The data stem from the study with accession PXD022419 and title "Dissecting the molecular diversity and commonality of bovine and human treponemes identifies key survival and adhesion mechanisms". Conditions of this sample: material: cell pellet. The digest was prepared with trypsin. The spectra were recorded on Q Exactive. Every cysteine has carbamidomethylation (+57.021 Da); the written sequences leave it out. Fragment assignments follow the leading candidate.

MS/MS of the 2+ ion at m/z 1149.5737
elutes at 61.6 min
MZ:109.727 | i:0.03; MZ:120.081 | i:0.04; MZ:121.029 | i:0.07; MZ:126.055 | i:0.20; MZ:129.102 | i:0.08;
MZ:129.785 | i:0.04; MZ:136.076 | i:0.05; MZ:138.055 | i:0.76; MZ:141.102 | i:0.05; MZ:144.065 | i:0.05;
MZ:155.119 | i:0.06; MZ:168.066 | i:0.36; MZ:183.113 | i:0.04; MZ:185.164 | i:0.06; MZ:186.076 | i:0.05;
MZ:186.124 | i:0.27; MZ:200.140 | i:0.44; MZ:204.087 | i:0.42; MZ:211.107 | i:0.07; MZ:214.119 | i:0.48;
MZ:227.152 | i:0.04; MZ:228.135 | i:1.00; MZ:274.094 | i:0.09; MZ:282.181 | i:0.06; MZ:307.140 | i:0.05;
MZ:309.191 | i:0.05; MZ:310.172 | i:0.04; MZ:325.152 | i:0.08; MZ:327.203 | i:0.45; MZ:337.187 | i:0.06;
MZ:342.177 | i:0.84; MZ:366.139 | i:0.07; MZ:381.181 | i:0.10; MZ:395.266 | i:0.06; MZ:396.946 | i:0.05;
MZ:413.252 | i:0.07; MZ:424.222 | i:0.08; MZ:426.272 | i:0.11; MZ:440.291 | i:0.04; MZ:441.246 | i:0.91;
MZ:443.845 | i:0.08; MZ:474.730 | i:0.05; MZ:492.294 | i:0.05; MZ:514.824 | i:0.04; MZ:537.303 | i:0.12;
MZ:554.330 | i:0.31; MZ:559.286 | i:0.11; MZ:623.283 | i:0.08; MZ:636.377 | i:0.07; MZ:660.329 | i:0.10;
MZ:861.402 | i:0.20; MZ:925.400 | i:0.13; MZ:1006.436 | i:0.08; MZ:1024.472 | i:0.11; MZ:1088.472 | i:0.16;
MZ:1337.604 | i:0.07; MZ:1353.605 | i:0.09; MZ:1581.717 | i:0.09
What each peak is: 381.181 -> y3+; 623.283 -> y6+; 925.400 -> y9+; 1088.472 -> y10+; 228.135 -> b2+; 342.177 -> b3+; 441.246 -> b4+; 554.330 -> b5+; 129.102 -> y1-H2O+; 559.286 -> y6-CH4SO+; 660.329 -> y7-CH4SO+; 861.402 -> y9-CH4SO+; 1024.472 -> y10-CH4SO+; 211.107 -> b2-NH3+; 325.152 -> b3-NH3+; 424.222 -> b4-NH3+; 537.303 -> b5-NH3+; 636.377 -> b6-NH3+; 200.140 -> a2+; 413.252 -> a4+; 186.124 -> int NV-CO; 214.119 -> int NV; 327.203 -> int INV; 426.272 -> int NVLV; 136.076 -> imm. Y
Potential peptides:
1) NINVLVLDTEVYSNTGGQM(+15.99)SK	very likely
Modified residues: oxidation on M19 | Chemical formula: C97H160N26O36S | Calculated monoisotopic mass: 2297.1209 Da | Precursor mass error: +5.2 ppm | Matched intensity: 65% | Backbone bonds with an ion: 8 of 20 | Precursor neutral mass: 2297.133 Da